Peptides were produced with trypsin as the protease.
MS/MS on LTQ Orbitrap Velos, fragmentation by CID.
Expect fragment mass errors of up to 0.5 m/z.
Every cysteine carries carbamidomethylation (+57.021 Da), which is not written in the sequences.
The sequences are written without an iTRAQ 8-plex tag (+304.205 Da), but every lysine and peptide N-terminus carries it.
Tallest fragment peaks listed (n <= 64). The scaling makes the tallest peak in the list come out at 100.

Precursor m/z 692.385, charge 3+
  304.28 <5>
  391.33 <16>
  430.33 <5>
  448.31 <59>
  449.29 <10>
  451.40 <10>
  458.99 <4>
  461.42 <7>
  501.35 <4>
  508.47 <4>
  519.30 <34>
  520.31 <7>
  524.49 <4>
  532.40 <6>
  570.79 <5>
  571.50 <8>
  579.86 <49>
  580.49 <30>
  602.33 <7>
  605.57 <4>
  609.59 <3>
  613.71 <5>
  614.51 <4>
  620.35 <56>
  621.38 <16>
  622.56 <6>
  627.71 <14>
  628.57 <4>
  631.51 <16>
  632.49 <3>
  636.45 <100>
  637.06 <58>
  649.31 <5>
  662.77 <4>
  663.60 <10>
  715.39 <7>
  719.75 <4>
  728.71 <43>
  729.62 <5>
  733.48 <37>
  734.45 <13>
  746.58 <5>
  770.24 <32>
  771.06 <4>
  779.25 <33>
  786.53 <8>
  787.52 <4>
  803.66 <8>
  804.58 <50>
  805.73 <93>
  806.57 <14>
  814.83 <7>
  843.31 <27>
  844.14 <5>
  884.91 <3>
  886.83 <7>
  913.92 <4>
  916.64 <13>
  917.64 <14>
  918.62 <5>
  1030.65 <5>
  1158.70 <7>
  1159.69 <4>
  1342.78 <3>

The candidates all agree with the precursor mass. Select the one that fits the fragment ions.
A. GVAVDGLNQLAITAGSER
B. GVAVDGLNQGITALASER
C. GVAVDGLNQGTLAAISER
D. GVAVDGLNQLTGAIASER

The answer is A. Per candidate, the matched b and y ions number 20 for A, 16 for B, 16 for C and 16 for D.

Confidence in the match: 99%
Marked peaks: 304.28 y_2; 391.33 y_3; 430.33 y_4-H2O; 448.31 y_4; 449.29 y_4 isotope; 461.42 b_2; 501.35 y_5-H2O; 519.30 y_5; 520.31 y_5 isotope; 532.40 b_3; 579.86 b_9 2+; 580.49 y_11 2+; 602.33 y_6-H2O; 620.35 y_6; 621.38 y_6 isotope; 631.51 b_4; 632.49 b_4 isotope; 636.45 b_10 2+; 637.06 y_12 2+; 715.39 y_7-H2O; 728.71 b_12 2+; 733.48 y_7; 734.45 y_7 isotope; 746.58 b_5; 770.24 b_13-H2O 2+; 779.25 b_13 2+; 803.66 b_6; 804.58 y_8; 805.73 b_14-H2O 2+; 843.31 b_15 2+; 886.83 b_16 2+; 916.64 b_7; 917.64 y_9; 918.62 y_9 isotope; 1030.65 b_8; 1158.70 b_9; 1342.78 b_11